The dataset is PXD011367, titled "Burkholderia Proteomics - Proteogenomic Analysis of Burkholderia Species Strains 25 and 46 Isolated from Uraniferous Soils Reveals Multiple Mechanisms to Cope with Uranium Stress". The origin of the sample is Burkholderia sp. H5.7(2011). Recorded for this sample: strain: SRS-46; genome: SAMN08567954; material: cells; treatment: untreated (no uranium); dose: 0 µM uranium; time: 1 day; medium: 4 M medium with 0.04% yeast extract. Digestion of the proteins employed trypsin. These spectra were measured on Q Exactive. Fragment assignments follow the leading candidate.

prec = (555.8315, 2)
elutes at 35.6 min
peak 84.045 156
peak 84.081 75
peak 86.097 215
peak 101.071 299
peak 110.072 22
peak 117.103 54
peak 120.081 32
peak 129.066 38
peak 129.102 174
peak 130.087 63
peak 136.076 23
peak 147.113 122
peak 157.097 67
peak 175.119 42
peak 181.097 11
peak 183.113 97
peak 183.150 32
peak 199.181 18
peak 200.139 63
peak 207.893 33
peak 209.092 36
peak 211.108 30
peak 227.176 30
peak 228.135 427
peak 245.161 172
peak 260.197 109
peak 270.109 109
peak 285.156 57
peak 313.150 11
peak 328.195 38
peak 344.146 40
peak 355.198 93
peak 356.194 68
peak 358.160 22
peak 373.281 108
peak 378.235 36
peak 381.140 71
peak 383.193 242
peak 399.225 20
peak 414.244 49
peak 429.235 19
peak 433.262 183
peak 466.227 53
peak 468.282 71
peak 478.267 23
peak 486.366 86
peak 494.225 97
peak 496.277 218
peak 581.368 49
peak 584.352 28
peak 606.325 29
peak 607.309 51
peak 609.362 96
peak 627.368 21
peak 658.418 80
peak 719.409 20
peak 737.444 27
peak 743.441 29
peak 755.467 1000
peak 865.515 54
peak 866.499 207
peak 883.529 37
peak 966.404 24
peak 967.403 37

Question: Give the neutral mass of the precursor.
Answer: Taking the proton mass 1.00728 off the m/z and then multiplying by 2 gives 1109.648 Da.

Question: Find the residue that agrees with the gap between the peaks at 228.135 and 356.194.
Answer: The gap equals 128.059 and corresponds to glutamine (Q), which has a residue mass of 128.059.

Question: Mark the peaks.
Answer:
| m/z | ion |
|---|---|
| 84.05 | immonium Q-NH3 |
| 84.08 | immonium K-NH3 |
| 86.10 | immonium L/I |
| 101.07 | a2 |
| 129.07 | b2 |
| 129.10 | y1-H2O |
| 130.09 | y1-NH3 |
| 147.11 | y1 |
| 157.10 | GV internal |
| 199.18 | II-CO internal |
| 200.14 | a3 |
| 227.18 | II internal |
| 228.14 | b3 |
| 260.20 | y2 |
| 270.11 | PGD internal |
| 285.16 | GVQ internal |
| 356.19 | b4 |
| 373.28 | y3 |
| 378.24 | y7²⁺ |
| 383.19 | PGDI internal |
| 399.23 | GDII internal |
| 433.26 | y8-H2O²⁺ |
| 486.37 | y4 |
| 496.28 | PGDII internal |
| 609.36 | PGDIIL internal |
| 658.42 | y6 |
| 755.47 | y7 |
| 865.52 | y8-H2O |
| 866.50 | y8-NH3 |
| 883.53 | y8 |

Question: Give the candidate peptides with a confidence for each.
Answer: AGVQPGDIILK
Assignment confidence: 99%

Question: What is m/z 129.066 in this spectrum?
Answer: m/z 129.066, ion b2, the first 2 residues (AG), charge 1+.

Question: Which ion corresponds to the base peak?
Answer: m/z 755.467 is identified as y7, representing the last 7 residues (PGDIILK), charge 1+.

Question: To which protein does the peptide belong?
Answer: Probable periplasmic serine endoprotease DegP-like (WJ35_06480, A0A1B4LC48, Burkholderia ubonensis), residues 324 to 334 (other genes whose proteins hold it: 10).